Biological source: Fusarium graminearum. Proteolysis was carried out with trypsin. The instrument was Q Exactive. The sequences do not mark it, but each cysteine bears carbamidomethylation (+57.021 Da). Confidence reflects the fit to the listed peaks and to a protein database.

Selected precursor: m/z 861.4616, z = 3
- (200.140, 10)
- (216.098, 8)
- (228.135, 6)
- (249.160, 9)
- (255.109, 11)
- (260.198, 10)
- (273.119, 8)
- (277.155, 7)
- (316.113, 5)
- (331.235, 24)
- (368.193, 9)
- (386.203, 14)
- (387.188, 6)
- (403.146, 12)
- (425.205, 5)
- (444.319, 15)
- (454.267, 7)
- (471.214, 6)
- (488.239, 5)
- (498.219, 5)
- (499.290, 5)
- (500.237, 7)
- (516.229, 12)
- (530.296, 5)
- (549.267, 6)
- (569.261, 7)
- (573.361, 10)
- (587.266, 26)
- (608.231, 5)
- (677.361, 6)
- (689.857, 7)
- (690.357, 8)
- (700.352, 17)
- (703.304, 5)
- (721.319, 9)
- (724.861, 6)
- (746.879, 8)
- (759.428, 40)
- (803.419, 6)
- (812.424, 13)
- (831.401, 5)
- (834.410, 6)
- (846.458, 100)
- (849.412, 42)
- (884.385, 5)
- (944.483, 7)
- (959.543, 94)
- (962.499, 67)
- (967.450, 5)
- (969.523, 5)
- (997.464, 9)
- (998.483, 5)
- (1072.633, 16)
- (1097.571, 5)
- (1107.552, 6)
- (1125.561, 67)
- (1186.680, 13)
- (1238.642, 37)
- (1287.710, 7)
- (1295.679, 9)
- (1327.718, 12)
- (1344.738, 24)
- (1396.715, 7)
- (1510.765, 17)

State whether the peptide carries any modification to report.
No modification to report.

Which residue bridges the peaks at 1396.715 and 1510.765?
A gap of 114.050 fits asparagine (N), residue mass 114.043.

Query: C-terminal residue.
Lysine, symbol K.

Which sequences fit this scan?
KIGSGSFGDIYLGTNIISGEEIAIK, probability 99%

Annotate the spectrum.
260.198 → y(2)
331.235 → y(3)
444.319 → y(4)
573.361 → y(5)
759.428 → y(7)
846.458 → y(8)
959.543 → y(9)
1072.633 → y(10)
1186.680 → y(11)
1287.710 → y(12)
1344.738 → y(13)
530.296 → b(6)
677.361 → b(7)
849.412 → b(9)
425.205 → b(9)++
962.499 → b(10)
1125.561 → b(11)
1238.642 → b(12)
1295.679 → b(13)
1396.715 → b(14)
1510.765 → b(15)
812.424 → b(16)++
1327.718 → y(13)-NH3
831.401 → b(9)-H2O
944.483 → b(10)-H2O
1107.552 → b(11)-H2O
689.857 → b(14)-H2O++
746.879 → b(15)-H2O++
803.419 → b(16)-H2O++
1097.571 → a(11)
200.140 → internal NI-CO
216.098 → internal TN
228.135 → internal NI
249.160 → internal IY-CO
255.109 → internal GTN-H2O
273.119 → internal GTN
277.155 → internal IY
316.113 → internal GEE
386.203 → internal LGTN
387.188 → internal ISGE
403.146 → internal SGEE
690.357 → b(14)-H2O++ isotope